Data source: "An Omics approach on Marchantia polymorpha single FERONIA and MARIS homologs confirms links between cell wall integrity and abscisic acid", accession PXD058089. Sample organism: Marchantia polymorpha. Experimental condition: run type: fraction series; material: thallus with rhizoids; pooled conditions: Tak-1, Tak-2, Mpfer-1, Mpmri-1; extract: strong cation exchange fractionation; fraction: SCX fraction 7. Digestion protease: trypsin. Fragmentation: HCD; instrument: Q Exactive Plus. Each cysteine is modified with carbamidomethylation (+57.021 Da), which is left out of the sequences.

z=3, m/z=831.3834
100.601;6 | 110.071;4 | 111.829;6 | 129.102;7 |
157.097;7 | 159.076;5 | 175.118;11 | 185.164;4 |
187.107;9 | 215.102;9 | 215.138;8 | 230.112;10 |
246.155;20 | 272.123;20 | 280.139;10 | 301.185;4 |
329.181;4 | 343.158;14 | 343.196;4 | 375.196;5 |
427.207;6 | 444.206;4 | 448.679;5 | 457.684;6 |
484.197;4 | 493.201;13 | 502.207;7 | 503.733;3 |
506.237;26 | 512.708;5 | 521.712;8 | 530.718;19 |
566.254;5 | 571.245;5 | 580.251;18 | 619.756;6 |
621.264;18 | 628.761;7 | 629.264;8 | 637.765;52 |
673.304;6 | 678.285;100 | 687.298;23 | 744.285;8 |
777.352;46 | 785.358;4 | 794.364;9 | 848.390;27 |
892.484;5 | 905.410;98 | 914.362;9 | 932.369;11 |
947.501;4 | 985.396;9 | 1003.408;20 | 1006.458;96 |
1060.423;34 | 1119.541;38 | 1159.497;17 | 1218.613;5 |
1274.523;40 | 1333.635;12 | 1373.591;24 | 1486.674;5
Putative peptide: AAHFSDDSTAGVDVITGAVGDMEAR (confidence 99%)
Mods: none; Chemical formula: C103H162N30O40S; Explained intensity: 94%; Bond coverage: 20 of 24; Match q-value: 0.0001; Precursor neutral mass: 2491.128 Da; Stretches of unproven order: A1-H3, S5-D6, S8-T9
Identified fragments: 110.071 [immonium H], 129.102 [int GV-CO], 157.097 [int GV], 159.076 [int TG], 175.118 [y1], 187.107 [int VD-CO], 215.102 [int VD], 215.138 [int IT], 230.112 [int TAG], 246.155 [y2], 272.123 [int GVD], 280.139 [b3], 329.181 [int TAGV], 343.158 [int AGVD], 343.196 [int ITGA], 375.196 [y3], 427.207 [b4], 444.206 [y9-H2O++], 457.684 [b9-H2O++], 493.201 [b10-H2O++], 502.207 [b10++], 503.733 [y10++], 506.237 [y4], 521.712 [b11-H2O++], 530.718 [b11++], 571.245 [b12-H2O++], 580.251 [b12++], 621.264 [y5], 628.761 [b13-H2O++], 629.264 [b6], 637.765 [b13++], 678.285 [y6], 687.298 [b14++], 744.285 [b7], 777.352 [y7], 785.358 [b16-H2O++], 794.364 [b16++], 848.390 [y8], 905.410 [y9], 914.362 [b9-H2O], 932.369 [b9], 985.396 [b10-H2O], 1003.408 [b10], 1006.458 [y10], 1060.423 [b11], 1119.541 [y11], 1159.497 [b12], 1218.613 [y12], 1274.523 [b13], 1333.635 [y13], 1373.591 [b14], 1486.674 [b15]